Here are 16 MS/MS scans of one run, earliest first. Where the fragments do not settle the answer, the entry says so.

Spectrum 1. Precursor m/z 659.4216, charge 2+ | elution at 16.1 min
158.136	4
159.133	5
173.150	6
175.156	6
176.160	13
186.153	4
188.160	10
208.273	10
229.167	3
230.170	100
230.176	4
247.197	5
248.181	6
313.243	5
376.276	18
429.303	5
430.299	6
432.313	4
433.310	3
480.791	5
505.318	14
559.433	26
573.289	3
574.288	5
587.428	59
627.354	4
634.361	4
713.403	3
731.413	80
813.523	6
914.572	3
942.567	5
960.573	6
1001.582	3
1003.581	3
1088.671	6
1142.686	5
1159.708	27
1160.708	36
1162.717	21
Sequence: no confident match

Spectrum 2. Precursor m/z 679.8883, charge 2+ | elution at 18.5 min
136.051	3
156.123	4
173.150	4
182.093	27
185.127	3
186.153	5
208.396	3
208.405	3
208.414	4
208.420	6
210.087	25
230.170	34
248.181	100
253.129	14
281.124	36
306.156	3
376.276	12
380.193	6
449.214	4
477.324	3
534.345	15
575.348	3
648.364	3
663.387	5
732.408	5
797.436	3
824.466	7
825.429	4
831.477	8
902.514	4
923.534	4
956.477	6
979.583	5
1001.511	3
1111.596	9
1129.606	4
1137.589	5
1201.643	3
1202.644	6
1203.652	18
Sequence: not identified

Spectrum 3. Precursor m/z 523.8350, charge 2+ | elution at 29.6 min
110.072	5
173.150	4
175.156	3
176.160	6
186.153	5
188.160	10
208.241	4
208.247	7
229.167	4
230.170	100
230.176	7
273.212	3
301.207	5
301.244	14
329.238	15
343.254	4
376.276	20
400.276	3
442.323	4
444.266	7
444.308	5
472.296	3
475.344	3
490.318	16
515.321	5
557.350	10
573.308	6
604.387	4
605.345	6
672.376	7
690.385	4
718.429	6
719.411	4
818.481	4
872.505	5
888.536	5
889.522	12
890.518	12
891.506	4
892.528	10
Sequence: no peptide assigned

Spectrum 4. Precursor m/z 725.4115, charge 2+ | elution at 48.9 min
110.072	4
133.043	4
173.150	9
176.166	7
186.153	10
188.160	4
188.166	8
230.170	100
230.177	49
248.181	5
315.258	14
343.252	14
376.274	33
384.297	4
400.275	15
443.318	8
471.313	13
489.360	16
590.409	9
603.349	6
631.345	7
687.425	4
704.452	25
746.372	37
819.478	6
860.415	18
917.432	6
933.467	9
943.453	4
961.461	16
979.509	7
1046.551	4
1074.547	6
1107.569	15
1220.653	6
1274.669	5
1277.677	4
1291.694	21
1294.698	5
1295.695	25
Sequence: no peptide assigned

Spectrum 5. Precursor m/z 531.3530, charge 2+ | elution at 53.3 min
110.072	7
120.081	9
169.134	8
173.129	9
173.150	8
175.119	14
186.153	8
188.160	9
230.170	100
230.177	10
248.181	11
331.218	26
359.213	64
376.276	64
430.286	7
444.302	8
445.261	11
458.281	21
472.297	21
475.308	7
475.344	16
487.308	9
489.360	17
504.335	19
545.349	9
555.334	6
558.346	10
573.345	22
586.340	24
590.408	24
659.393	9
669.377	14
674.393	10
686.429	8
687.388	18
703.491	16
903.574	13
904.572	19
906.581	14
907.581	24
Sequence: no reliable match

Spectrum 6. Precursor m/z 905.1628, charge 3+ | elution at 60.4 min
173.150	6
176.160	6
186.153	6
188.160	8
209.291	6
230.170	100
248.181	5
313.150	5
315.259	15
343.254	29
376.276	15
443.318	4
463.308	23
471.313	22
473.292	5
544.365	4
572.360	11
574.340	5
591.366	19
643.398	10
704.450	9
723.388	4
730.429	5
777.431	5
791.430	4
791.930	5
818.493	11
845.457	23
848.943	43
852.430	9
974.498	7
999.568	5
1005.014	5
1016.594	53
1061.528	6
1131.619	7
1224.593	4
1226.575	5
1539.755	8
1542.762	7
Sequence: not identified

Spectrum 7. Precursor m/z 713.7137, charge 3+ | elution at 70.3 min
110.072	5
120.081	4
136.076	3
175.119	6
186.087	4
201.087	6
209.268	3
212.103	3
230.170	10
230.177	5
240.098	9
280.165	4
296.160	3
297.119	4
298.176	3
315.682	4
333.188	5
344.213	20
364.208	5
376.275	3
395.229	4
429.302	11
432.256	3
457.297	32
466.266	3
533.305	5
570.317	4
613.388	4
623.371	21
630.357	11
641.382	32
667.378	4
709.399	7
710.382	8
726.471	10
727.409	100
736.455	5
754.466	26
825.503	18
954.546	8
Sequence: not identified

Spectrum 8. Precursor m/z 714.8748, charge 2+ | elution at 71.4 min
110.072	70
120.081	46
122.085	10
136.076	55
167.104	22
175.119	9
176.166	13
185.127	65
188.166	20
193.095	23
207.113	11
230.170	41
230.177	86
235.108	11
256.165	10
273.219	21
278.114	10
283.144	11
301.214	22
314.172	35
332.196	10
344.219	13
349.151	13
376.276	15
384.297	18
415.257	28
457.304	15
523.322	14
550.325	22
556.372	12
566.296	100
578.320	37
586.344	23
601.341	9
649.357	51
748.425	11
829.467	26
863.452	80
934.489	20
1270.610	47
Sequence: not identified

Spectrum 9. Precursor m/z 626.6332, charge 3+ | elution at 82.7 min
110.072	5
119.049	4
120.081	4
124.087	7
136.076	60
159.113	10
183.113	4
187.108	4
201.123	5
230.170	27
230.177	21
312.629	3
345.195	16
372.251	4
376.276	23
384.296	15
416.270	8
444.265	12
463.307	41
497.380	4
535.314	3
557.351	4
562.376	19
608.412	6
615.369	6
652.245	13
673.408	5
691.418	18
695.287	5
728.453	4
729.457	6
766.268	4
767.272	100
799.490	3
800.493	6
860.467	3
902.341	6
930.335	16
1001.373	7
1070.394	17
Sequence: unidentified

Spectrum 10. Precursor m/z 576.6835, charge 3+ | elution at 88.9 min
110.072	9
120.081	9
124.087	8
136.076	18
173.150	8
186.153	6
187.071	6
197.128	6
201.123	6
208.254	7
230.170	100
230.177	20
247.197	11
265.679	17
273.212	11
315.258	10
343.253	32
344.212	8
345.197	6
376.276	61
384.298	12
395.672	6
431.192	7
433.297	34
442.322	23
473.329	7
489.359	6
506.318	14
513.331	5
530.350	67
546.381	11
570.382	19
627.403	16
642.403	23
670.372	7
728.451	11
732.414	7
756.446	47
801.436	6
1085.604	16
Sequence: unassigned

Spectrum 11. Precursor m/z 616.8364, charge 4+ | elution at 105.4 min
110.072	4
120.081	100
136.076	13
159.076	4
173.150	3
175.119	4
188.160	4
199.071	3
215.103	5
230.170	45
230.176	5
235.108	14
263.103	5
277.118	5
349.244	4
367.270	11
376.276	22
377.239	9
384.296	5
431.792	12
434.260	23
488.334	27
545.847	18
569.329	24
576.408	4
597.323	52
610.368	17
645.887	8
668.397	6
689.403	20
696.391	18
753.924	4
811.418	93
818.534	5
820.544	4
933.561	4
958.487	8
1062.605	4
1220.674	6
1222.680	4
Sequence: unknown

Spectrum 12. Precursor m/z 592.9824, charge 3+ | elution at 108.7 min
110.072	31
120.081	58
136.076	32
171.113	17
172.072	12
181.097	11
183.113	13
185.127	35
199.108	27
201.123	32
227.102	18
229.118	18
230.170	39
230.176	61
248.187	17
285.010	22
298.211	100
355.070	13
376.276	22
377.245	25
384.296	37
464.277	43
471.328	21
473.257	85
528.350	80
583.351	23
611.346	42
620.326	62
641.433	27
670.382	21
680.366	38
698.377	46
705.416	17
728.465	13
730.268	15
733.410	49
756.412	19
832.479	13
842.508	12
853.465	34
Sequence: unidentified

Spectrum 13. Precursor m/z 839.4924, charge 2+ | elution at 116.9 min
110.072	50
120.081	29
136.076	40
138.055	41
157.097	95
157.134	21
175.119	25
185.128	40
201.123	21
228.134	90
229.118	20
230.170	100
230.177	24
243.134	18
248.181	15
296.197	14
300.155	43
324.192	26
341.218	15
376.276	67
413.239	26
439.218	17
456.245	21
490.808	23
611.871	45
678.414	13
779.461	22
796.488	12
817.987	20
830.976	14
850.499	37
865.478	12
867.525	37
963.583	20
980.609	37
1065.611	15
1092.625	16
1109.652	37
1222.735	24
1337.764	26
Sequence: unknown

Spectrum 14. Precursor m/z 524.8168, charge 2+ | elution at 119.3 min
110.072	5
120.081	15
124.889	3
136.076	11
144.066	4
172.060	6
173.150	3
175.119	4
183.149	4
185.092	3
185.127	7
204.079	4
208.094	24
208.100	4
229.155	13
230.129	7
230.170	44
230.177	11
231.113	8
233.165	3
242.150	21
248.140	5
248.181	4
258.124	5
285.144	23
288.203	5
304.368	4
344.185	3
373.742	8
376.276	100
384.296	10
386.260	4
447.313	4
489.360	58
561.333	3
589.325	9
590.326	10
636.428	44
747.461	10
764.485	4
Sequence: (+42.01)-EALGFLK(+229.16)
Estimated confidence: 0.25
Runners-up: (+42.01)-ELAGFLK(+229.16) (0.15); another sequence or form (0.60)
The peaks leave doubt about the order of one residue pair.
Identified fragments (first sequence): 376.276 y1; 489.360 y2; 636.428 y3; 172.060 b1; 144.066 a1; 185.127 int(AL); 242.150 int(ALG); 120.081 imm. F; 230.170 cleaved tag

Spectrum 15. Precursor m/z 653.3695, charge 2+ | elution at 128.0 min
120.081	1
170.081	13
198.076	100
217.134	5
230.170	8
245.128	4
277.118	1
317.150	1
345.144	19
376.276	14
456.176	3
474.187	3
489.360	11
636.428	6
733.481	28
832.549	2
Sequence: unidentified

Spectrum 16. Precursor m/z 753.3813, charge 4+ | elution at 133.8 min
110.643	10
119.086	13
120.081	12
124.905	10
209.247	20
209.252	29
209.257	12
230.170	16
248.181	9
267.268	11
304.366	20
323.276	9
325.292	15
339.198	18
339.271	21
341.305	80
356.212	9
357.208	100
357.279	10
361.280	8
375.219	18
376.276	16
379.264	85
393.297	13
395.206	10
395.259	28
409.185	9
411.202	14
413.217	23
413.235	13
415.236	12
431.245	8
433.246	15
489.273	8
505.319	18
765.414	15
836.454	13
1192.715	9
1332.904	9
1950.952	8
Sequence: not identified

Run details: This sample is of Homo sapiens origin. Sample conditions: run type: fraction series; material: cells; fraction: 4. Digestion protease: trypsin. Spectra from Q Exactive HF, fragmentation method HCD.